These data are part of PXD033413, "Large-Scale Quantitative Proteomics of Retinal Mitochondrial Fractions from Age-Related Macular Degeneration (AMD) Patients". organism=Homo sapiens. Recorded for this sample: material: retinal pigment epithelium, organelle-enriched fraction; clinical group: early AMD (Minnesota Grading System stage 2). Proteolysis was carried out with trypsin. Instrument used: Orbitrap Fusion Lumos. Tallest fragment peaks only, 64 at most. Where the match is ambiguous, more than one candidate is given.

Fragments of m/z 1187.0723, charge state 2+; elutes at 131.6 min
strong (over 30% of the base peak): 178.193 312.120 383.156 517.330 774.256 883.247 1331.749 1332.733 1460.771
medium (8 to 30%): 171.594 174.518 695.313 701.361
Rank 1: [Gln->pyro-Glu]-QEAASTGPGMEPETTATTILASVK (60%) / something unlisted (40%)
Labelled peaks:
312.120	b3
383.156	b4
517.330	y5
1331.749	y13
1460.771	y14